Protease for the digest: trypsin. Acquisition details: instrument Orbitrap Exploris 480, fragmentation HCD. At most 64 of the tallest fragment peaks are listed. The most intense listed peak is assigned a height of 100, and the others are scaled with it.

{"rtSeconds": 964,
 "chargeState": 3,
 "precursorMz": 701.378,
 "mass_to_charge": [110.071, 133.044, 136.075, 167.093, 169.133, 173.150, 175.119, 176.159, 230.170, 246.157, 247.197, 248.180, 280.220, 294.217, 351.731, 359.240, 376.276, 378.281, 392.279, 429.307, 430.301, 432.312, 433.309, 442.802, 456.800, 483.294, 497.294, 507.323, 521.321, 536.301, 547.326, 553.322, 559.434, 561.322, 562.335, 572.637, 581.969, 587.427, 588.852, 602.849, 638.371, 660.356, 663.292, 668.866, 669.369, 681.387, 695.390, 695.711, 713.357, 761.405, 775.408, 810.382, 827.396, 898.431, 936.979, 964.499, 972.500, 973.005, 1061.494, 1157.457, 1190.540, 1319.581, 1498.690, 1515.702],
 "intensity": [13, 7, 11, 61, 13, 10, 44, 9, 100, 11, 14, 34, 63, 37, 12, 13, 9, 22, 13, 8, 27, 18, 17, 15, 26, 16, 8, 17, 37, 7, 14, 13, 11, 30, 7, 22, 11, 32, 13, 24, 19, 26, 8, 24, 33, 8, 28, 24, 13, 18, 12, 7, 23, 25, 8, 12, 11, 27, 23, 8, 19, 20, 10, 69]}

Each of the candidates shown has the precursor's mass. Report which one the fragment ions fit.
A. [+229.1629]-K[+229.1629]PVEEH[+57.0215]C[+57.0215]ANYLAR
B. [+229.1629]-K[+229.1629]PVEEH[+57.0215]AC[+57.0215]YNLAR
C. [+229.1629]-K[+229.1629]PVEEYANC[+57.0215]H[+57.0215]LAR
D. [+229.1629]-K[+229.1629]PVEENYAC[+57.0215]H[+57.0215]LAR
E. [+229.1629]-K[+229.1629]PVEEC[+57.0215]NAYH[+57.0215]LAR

Option C.

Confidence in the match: strong
Fragment assignments: 110.071 -> imm(H) | 133.044 -> imm(C(cam)) | 136.075 -> imm(Y) | 175.119 -> y1 | 230.170 -> whole tag | 246.157 -> y2 | 294.217 -> b1^2 | 359.240 -> y3 | 392.279 -> b3^2 | 456.800 -> b4^2 | 521.321 -> b5^2 | 553.322 -> y4 | 559.434 -> a1 | 587.427 -> b1 | 602.849 -> b6^2 | 638.371 -> b7^2 | 695.390 -> b8^2 | 713.357 -> y5 | 775.408 -> b9^2 | 827.396 -> y6 | 898.431 -> y7 | 964.499 -> b12^2 | 1061.494 -> y8 | 1190.540 -> y9 | 1319.581 -> y10 | 1515.702 -> y12